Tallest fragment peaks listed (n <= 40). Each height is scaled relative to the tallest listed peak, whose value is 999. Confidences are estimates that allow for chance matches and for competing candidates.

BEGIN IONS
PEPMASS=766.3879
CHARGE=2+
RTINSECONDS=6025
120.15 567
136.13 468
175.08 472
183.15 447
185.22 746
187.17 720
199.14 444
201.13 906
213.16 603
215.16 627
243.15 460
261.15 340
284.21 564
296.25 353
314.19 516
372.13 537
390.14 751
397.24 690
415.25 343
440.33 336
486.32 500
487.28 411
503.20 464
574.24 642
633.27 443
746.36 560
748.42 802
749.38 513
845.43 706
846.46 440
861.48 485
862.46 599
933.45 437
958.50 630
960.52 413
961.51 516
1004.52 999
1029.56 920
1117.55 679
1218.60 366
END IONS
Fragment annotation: 175.08: y1, 243.15: b2-H2O, 261.15: b2, 372.13: b3-H2O, 390.14: b3, 503.20: b4, 574.24: b5, 633.27: y5, 746.36: y6, 845.43: y7, 846.46: y7 iso1, 958.50: y8, 1029.56: y9
Shortlist:
- (ac)-MSEIAIVLEEAER: strong, 90%
Elemental formula: C65H110N16O24S
Mass error: +0.8 ppm
Matched intensity: 33%
Cleavages seen: 8 of 12
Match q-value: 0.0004
Observed mass: 1530.761 Da
Order not shown by the fragments: M1-S2, E9-E12

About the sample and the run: Species sampled: Salmonella phage SPN3US. Experimental condition: material: cells; medium: M9CA medium with glucose. The proteins underwent trypsin digestion. Measurements were performed with Orbitrap Fusion Lumos as the instrument. Fragment masses are of low resolution, good to about 0.5 m/z.